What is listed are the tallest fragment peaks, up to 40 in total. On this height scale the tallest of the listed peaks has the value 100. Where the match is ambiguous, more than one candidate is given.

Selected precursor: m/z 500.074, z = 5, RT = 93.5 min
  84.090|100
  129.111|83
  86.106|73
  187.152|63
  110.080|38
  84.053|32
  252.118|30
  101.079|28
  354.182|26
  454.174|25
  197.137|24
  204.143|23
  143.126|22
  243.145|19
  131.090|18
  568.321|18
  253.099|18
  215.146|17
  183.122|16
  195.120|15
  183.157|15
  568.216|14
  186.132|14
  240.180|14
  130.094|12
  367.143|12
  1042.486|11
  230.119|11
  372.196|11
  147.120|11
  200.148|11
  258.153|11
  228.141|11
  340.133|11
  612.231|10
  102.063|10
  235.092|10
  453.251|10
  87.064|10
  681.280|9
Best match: KVGGKEEITQVATISANSDHNIGK
How sure: 60%
Precursor neutral mass: 2495.334 Da
Identified fragments:
  84.090|100 <n/a>
  129.111|83 <n/a>
  86.106|73 <n/a>
  187.152|63 <n/a>
  110.080|38 <n/a>
  84.053|32 <n/a>
  252.118|30 <n/a>
  101.079|28 <n/a>
  354.182|26 <n/a>
  454.174|25 <n/a>
  197.137|24 <n/a>
  204.143|23 <n/a>
  143.126|22 <n/a>
  243.145|19 <n/a>
  131.090|18 <n/a>
  568.321|18 <y5>
  253.099|18 <n/a>
  215.146|17 <n/a>
  183.122|16 <n/a>
  195.120|15 <n/a>
  183.157|15 <n/a>
  568.216|14 <n/a>
  186.132|14 <n/a>
  240.180|14 <n/a>
  130.094|12 <n/a>
  367.143|12 <n/a>
  1042.486|11 <y10>
  230.119|11 <n/a>
  372.196|11 <n/a>
  147.120|11 <n/a>
  200.148|11 <n/a>
  258.153|11 <n/a>
  228.141|11 <n/a>
  340.133|11 <n/a>
  612.231|10 <n/a>
  102.063|10 <n/a>
  235.092|10 <n/a>
  453.251|10 <n/a>
  87.064|10 <n/a>
  681.280|9 <n/a>

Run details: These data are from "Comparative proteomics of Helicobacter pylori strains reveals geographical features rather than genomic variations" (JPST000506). The sample: organism: Helicobacter pylori. Digested with trypsin.